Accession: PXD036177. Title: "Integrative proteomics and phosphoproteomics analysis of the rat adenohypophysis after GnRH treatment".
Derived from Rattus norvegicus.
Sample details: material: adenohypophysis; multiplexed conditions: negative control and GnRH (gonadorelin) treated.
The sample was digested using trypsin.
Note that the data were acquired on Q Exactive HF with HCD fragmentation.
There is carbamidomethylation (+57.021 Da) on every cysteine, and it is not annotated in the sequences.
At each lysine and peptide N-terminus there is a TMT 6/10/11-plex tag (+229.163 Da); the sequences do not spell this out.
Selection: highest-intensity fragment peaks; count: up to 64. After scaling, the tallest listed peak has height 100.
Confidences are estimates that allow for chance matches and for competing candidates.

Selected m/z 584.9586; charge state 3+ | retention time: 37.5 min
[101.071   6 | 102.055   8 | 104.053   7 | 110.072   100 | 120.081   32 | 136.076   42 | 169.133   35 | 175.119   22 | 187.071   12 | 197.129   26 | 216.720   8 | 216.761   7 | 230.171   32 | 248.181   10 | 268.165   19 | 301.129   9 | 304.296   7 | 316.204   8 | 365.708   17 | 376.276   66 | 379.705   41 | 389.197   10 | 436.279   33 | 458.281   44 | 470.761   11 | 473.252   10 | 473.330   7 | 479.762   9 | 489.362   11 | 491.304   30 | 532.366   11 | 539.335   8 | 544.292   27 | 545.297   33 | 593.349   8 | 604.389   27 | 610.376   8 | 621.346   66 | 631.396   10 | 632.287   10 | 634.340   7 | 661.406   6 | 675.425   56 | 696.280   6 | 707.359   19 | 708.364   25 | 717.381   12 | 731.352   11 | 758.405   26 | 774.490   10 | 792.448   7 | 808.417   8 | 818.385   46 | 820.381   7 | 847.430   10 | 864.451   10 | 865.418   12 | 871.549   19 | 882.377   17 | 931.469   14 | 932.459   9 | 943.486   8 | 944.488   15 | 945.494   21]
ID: LDYHISVQDM(ox)MR
Probability correct: 0.55
Next best: LDYHISVQDMM(ox)R (0.45)
These differ only in where the modification sits.
Protein's organism: Rattus norvegicus | Neutral mass: 1751.854 Da
What each peak is, assuming the first: 101.071 = imm(Q), 104.053 = imm(M), 110.072 = imm(H), 136.076 = imm(Y), 175.119 = y1, 230.171 = tag ion, 379.705 = b4²⁺, 389.197 = y3-CH4SO, 458.281 = b2, 470.761 = b6-H2O²⁺, 479.762 = b6²⁺, 593.349 = a3, 621.346 = b3, 696.280 = y5, 731.352 = y6-CH4SO, 758.405 = b4, 818.385 = y7-CH4SO, 882.377 = y7, 931.469 = y8-CH4SO